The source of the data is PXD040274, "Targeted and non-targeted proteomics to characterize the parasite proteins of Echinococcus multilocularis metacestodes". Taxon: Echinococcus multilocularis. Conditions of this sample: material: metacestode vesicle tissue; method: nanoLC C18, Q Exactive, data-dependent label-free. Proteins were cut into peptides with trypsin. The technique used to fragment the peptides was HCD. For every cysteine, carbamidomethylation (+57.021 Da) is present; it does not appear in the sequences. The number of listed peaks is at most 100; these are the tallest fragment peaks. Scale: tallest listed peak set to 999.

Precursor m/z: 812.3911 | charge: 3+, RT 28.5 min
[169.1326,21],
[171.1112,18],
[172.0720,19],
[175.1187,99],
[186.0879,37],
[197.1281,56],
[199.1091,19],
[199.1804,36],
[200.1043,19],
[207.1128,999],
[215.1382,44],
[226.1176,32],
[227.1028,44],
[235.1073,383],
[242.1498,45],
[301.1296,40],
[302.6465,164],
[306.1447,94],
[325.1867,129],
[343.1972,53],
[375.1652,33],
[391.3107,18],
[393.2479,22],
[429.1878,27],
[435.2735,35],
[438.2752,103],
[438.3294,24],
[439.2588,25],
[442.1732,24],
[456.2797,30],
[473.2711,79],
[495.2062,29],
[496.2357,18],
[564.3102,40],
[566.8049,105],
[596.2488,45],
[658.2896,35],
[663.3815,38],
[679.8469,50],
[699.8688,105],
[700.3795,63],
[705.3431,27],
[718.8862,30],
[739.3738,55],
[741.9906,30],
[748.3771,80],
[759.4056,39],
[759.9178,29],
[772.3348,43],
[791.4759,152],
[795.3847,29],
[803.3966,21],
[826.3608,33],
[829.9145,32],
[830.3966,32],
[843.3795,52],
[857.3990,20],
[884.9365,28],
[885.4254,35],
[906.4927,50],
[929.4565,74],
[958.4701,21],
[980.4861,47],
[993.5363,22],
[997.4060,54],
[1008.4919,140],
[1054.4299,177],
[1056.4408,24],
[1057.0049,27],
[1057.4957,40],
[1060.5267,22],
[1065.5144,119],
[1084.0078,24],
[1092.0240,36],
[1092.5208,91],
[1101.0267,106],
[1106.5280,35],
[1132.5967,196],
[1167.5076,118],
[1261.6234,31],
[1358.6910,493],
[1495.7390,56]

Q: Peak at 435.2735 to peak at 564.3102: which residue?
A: With a residue mass of 129.0426, glutamate (E) matches the gap of 129.0367.

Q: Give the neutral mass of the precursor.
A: It is 2434.151 Da, since (m/z − 1.00728) × 3 gives that value.

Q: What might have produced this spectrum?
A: SFANGTAQYHPEPEDKVEFIR, 99%

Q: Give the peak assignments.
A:
  207.1128 a2
  1358.6910 y11
  235.1073 b2
  1132.5967 y9
  791.4759 y6
  1008.4919 y17^2+
  1065.5144 y18^2+
  1101.0267 y19^2+
  566.8049 y9^2+
  175.1187 y1
  306.1447 b3
  1092.5208 y19-17^2+
  748.3771 y12^2+
  929.4565 y15^2+
  1495.7390 y12
  739.3738 y12-18^2+
  343.1972 int DKV
  679.8469 y11^2+
  906.4927 y7
  227.1028 int PE
  301.1296 int YH
  564.3102 y4
  663.3815 y5
  186.0879 int AN
  1092.0240 y19-18^2+
  435.2735 y3
  885.4254 y14-17^2+
  829.9145 y13^2+
  1261.6234 y10
  884.9365 y14-18^2+
  429.1878 int QYH
  1057.0049 y18-17^2+
  172.0720 int NG
  199.1091 int PE-28
  200.1043 int AQ